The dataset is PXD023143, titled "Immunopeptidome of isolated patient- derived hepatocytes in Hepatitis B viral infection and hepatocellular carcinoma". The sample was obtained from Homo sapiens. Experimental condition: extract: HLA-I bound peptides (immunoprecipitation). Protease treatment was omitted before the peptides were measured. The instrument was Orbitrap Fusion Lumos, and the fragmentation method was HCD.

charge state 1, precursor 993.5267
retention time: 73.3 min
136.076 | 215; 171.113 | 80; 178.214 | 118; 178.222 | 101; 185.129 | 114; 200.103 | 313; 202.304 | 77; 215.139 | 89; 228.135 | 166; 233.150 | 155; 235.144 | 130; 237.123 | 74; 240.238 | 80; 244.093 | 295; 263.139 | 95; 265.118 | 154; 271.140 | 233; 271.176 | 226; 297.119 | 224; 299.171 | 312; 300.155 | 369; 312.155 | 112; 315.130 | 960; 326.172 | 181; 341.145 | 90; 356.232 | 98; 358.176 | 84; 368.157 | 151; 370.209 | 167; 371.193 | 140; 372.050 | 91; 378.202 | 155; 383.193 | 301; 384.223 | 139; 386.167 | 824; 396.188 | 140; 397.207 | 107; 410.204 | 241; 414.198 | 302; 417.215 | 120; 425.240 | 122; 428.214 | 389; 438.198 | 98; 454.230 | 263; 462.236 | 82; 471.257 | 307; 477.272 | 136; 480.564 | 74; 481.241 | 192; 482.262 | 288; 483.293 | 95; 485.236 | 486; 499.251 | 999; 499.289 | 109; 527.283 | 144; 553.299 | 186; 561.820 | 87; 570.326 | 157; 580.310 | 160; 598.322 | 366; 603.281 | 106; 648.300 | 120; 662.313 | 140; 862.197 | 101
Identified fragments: [(233.15, "y2 +TL"), (185.13, "b2 +AL"), (300.16, "b3 +D"), (371.19, "b4 +A"), (428.21, "b5 +G"), (499.25, "b6 +A"), (598.32, "b7 +V"), (215.14, "y2-18"), (378.20, "y3-18"), (477.27, "y4-18"), (410.20, "b5-18"), (481.24, "b6-18"), (580.31, "b7-18"), (471.26, "a6"), (570.33, "a7"), (200.10, "AGA internal"), (228.14, "GAV internal"), (244.09, "DAG internal"), (299.17, "AGAV internal"), (315.13, "DAGA internal"), (136.08, "immonium Y")]
Assignment: ALDAGAVYTL
Chance of being right: 99%
Runners-up: nothing close
Calculated monoisotopic mass: 992.5179 Da; Explained intensity: 47%; Cleavages seen: 7 of 9; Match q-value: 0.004; Organism: Homo sapiens; Neutral mass: 992.519 Da; Stretches of unproven order: A1-L2, T9-L10